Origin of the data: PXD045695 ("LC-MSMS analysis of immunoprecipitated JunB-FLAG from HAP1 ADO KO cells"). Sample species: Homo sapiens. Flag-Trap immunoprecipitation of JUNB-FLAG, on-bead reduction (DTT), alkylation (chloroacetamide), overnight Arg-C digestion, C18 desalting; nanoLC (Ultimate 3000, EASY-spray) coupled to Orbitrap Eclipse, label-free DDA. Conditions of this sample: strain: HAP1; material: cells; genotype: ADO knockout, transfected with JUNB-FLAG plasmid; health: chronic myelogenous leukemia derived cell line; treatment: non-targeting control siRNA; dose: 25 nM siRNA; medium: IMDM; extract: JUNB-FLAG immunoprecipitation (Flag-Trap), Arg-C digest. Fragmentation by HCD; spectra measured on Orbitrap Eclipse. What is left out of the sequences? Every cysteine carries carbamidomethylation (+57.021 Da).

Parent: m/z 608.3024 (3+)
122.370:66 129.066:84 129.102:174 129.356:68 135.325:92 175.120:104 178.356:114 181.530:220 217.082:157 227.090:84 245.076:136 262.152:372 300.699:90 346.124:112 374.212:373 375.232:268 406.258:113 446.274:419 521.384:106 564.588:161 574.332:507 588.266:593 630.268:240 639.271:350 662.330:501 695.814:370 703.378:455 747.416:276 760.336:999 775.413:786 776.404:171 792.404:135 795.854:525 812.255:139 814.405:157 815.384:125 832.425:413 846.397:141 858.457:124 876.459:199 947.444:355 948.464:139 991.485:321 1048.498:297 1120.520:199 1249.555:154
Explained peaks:
175.120	y1 +R
262.152	y2 +S
375.232	y3 +I
446.274	y4 +A
574.332	y5 +Q
703.378	y6 +E
832.425	y7 +E
947.444	y8 +D
1048.498	y9 +T
662.330	b6
775.413	b7 +I
876.459	b8 +T
991.485	b9 +D
1120.520	b10 +E
1249.555	b11 +E
814.405	y7-H2O
815.384	y7-NH3
858.457	b8-H2O
747.416	a7
217.082	internal TD
245.076	internal DE
346.124	internal TDE
Putative peptide: AFRETGITDEEQAISR
Assignment confidence: 0.99
PTMs: none
Chemical formula: C76H123N23O29
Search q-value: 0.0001
From protein: Ubiquitin carboxyl-terminal hydrolase 25 (USP25, Q9UHP3)
Residues: 116-131
Taxon: Homo sapiens
Observed mass: 1821.885 Da
Residues the ladder does not order: A1-G6